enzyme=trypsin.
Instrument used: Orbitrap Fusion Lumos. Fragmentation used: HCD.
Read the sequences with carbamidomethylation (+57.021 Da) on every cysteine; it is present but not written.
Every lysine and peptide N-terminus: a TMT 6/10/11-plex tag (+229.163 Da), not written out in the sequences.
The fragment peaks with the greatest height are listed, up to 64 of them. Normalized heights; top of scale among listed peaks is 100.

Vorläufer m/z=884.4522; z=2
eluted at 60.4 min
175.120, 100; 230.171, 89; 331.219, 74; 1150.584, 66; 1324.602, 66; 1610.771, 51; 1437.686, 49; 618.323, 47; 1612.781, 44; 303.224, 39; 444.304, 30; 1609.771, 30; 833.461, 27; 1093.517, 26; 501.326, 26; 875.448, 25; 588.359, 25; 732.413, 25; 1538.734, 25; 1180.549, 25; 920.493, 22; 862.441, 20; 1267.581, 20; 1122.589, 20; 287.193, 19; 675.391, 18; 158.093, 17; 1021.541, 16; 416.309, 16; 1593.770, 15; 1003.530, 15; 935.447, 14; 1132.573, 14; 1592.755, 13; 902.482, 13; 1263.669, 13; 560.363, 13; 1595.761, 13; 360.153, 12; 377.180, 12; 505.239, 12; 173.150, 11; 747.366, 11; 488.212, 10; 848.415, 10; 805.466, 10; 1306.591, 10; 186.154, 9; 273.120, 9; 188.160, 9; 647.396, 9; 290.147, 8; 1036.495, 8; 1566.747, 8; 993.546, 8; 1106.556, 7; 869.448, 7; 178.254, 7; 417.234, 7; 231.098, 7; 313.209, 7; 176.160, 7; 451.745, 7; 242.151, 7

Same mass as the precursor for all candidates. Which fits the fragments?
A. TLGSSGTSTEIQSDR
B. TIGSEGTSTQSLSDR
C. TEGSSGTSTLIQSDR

A
Looking at matched b and y ions, we get 25 for A, 12 for B and 10 for C.

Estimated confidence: 0.99
Fragment annotation:
- 158.093: y1-NH3+
- 175.120: y1+
- 230.171: cleaved tag
- 231.098: internal TE
- 242.151: internal IQ
- 273.120: y2-NH3+
- 290.147: y2+
- 303.224: a1+
- 331.219: b1+
- 360.153: y3-NH3+
- 377.180: y3+
- 416.309: a2+
- 444.304: b2+
- 488.212: y4-NH3+
- 501.326: b3+
- 505.239: y4+
- 560.363: a4+
- 588.359: b4+
- 618.323: y5+
- 647.396: a5+
- 675.391: b5+
- 732.413: b6+
- 747.366: y6+
- 805.466: a7+
- 833.461: b7+
- 848.415: y7+
- 875.448: p-H2O++
- 902.482: b8-H2O+
- 920.493: b8+
- 935.447: y8+
- 993.546: a9+
- 1003.530: b9-H2O+
- 1021.541: b9+
- 1036.495: y9+
- 1093.517: y10+
- 1122.589: a10+
- 1132.573: b10-H2O+
- 1150.584: b10+
- 1180.549: y11+
- 1263.669: b11+
- 1267.581: y12+
- 1306.591: y13-H2O+
- 1324.602: y13+
- 1437.686: y14+